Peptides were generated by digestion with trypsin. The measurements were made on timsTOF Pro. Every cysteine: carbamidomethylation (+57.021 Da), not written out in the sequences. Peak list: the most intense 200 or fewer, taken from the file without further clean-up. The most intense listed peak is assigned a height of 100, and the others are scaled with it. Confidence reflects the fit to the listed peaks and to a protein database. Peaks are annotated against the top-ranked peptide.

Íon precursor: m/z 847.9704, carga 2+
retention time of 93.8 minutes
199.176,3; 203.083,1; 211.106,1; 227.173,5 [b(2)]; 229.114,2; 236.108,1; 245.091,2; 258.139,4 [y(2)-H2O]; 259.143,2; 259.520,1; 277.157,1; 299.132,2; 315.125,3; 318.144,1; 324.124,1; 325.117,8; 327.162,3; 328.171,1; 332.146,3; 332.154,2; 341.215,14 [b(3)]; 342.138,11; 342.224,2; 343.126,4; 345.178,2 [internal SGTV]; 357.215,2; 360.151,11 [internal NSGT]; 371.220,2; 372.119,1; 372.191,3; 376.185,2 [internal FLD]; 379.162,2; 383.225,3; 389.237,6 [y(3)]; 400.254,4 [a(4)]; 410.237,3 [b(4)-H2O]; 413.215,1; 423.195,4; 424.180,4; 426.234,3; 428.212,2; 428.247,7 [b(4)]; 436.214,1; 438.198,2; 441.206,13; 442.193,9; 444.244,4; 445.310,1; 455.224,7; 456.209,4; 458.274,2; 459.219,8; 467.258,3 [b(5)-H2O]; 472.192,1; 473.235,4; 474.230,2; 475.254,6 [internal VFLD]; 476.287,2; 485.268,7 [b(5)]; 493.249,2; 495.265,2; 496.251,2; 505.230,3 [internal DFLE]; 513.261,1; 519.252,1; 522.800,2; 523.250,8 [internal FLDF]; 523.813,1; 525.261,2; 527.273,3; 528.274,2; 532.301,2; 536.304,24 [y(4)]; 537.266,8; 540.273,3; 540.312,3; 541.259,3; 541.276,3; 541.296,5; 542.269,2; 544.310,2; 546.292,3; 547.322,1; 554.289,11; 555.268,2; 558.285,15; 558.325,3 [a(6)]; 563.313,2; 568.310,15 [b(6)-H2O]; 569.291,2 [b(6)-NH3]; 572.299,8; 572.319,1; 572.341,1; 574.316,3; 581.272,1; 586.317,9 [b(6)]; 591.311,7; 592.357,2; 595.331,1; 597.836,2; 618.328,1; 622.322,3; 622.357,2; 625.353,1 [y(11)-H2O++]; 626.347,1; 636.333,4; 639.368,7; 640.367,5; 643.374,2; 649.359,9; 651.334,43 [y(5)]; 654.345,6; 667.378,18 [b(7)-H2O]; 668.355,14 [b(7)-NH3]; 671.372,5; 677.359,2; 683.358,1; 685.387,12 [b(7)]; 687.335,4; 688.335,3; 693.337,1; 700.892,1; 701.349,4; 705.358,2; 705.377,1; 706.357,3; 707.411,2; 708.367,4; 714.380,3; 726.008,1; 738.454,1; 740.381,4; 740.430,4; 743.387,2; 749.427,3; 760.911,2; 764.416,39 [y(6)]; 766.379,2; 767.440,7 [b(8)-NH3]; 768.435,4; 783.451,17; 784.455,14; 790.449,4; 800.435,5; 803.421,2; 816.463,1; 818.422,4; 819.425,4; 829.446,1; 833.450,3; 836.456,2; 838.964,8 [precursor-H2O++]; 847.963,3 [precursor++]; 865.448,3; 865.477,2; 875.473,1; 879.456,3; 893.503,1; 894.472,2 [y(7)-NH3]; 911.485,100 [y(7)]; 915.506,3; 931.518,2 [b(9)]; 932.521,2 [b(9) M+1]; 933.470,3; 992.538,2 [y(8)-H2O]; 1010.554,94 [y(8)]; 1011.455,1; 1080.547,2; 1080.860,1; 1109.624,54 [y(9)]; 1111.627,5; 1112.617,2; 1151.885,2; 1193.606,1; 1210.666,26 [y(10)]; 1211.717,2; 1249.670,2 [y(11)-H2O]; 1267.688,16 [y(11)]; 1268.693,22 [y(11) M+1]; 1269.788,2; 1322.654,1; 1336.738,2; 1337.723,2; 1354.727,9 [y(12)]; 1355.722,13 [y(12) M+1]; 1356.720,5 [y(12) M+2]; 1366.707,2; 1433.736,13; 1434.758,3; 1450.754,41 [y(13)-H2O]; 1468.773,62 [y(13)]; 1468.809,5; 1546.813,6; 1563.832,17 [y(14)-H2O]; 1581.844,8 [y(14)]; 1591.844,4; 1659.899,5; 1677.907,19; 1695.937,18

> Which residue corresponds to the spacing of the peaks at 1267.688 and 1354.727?
The two peaks differ by 87.039; this matches serine (S), residue mass 87.032.

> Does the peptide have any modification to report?
Nope.

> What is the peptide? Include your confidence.
IINSGTVVFLDFLEK (prob. 0.99)

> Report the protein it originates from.
Uncharacterized protein LOC113062365 (LOC113062365, A0A6P6LTY4, Carassius auratus), residues 30 to 44 (other genes whose proteins hold it: 1).